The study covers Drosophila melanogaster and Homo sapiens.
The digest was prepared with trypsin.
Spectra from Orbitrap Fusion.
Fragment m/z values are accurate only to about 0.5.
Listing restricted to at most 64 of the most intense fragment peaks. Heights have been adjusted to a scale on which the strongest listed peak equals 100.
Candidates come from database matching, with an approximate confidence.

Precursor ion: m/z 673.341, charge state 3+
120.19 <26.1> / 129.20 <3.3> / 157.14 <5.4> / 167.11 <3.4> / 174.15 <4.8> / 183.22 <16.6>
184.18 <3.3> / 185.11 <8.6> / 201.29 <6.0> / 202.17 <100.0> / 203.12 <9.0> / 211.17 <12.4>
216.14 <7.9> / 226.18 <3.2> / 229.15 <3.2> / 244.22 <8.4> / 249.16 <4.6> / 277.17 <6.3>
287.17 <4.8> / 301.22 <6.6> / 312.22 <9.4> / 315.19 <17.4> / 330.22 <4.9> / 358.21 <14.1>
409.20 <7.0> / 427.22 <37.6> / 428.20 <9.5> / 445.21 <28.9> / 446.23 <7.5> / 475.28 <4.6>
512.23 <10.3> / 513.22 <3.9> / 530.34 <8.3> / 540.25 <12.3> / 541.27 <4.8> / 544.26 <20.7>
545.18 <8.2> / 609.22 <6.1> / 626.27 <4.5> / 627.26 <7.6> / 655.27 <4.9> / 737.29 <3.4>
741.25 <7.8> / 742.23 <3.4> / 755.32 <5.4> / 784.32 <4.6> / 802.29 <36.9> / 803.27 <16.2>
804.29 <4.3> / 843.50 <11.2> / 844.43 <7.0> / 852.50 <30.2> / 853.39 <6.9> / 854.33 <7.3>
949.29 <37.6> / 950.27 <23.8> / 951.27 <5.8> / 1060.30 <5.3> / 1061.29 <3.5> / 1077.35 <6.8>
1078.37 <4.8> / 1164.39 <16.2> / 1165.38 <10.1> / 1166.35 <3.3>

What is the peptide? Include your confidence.
SNIPLTDISQFEEVSGGPK (confidence 0.99)

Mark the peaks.
202.17 is b2+ | 949.29 is y9+ | 427.22 is y5-H2O+ | 802.29 is y8+ | 852.50 is y16++ | 445.21 is y5+ | 120.19 is immonium F | 950.27 is y9+ iso1 | 544.26 is y6+ | 315.19 is b3+ | 803.27 is y8+ iso1 | 1164.39 is y11+ | 358.21 is y4+ | 843.50 is y16-H2O++ | 1165.38 is y11+ iso1 | 428.20 is y5-H2O+ iso1 | 185.11 is b2-NH3+ | 244.22 is y2+ | 530.34 is y10-H2O++ | 545.18 is y6+ iso1 | 741.25 is b7+ | 446.23 is y5+ iso1 | 854.33 is b8+ | 1077.35 is y10+ | 301.22 is y3+ | 655.27 is y7-H2O+ | 287.17 is a3+ | 1078.37 is y10+ iso1 | 174.15 is a2+ | 475.28 is y9++ | 784.32 is y8-H2O+ | 626.27 is b6+ | 742.23 is b7+ iso1 | 226.18 is y2-H2O+